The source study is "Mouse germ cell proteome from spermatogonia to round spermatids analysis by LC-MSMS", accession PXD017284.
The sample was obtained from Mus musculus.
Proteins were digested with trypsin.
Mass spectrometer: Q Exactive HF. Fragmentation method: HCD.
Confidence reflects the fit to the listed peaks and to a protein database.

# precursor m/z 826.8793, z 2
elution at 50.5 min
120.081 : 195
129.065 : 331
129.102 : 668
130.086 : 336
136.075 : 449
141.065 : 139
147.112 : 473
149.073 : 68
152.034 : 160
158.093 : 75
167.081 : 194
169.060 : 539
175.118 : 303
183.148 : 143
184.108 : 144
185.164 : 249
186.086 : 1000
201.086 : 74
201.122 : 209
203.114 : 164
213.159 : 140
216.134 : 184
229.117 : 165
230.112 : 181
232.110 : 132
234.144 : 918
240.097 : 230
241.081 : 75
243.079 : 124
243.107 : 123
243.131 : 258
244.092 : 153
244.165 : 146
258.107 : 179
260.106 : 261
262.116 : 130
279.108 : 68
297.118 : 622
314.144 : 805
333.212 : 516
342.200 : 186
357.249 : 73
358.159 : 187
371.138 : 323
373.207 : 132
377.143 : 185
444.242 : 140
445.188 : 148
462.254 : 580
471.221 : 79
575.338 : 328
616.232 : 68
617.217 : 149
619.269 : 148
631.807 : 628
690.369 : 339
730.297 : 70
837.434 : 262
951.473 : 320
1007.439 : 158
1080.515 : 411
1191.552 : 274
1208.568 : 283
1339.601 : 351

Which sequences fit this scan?
GQQMQENFDIEVSK (high)

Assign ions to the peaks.
mz,ion
120.081,imm(F)
129.102,y1-H2O
130.086,y1-NH3
147.112,y1
158.093,a2
169.060,b2-NH3
186.086,b2
201.122,internal DI-CO
216.134,y2-H2O
229.117,internal DI
230.112,internal QE-CO
232.110,internal QM-CO
234.144,y2
240.097,internal QE-H2O
243.131,internal IE
244.092,internal EN
258.107,internal QE
260.106,internal QM
262.116,internal NF
297.118,b3-NH3
314.144,b3
333.212,y3
342.200,internal IEV
358.159,internal DIE
377.143,internal NFD
444.242,y4-H2O
445.188,b4
462.254,y4
575.338,y5
690.369,y6
837.434,y7
951.473,y8
1080.515,y9
1191.552,y10-NH3
1208.568,y10

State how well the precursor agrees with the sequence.
The m/z calculates to 826.8829, so the error is -4.3 ppm.

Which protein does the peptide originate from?
DDHD domain containing 1 (Ddhd1, F8WIJ5), residues 302 to 315.

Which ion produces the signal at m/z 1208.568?
Ion y10 is the peak at m/z 1208.568: the last 10 residues (QENFDIEVSK), charge 1+.

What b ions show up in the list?
b2, b3 and b4.